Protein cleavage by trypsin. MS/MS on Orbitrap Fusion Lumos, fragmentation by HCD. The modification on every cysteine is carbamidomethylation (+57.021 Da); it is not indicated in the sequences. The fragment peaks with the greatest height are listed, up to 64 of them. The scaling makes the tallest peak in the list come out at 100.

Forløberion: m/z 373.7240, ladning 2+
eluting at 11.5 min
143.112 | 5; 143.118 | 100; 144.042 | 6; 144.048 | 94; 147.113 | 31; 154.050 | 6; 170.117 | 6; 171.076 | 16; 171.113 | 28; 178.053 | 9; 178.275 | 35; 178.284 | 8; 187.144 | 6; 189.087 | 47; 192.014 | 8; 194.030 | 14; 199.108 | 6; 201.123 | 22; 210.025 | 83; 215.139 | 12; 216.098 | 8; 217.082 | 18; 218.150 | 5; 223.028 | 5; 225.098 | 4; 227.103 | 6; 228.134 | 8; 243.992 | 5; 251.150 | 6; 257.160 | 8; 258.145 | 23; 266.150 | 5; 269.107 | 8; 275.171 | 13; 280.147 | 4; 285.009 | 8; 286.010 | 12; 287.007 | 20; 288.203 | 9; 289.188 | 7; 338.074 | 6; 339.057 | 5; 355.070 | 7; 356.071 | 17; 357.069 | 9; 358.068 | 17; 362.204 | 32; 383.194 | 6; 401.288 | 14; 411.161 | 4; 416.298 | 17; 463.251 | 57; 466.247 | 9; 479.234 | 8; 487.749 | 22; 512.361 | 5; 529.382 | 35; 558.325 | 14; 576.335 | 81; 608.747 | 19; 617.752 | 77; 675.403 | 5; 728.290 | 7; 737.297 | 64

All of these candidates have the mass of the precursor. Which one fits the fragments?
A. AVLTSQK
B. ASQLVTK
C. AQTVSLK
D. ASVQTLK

A, AVLTSQK.

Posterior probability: 99%
Ion assignments: 143.12 is a2, 576.34 is y5, 463.25 is y4, 362.20 is y3, 147.11 is y1, 171.11 is b2, 258.15 is y2-NH3, 558.33 is y5-H2O, 275.17 is y2, 257.16 is y2-H2O, 675.40 is y6